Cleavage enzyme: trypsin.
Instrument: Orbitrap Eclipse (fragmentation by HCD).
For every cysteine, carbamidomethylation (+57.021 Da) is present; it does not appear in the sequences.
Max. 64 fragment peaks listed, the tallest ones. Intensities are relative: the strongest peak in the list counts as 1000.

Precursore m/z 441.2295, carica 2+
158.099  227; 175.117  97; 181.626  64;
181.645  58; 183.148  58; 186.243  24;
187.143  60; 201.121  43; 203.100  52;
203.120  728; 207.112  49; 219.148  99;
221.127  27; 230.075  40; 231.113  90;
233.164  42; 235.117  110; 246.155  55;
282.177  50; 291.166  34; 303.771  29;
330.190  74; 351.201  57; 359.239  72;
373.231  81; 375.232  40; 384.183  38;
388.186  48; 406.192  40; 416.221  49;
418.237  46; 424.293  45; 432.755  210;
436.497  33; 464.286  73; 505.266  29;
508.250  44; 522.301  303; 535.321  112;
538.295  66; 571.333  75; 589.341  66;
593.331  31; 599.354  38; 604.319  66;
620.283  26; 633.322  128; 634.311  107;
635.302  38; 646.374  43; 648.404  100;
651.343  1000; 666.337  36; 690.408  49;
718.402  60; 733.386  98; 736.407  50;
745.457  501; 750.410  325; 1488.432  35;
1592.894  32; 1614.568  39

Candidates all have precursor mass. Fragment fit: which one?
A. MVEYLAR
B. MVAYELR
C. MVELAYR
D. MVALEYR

Answer: A (MVEYLAR). The b and y ions that match come to 7 for A, 4 for B, 5 for C and 4 for D.

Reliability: firm
Peak assignments: y1 at 175.117; a2 at 203.120; b2 at 231.113; y2 at 246.155; y3 at 359.239; int(VEYL) at 505.266; y4 at 522.301; y5-NH3 at 634.311; y5 at 651.343; y6-NH3 at 733.386; y6 at 750.410
Probably mixed in: HPLALGFK [z=2] - b2 at 235.117; y3 at 351.201; y4 at 464.286; y5 at 535.321; b6 at 589.341; y6 at 648.404; b7 at 736.407; y7 at 745.457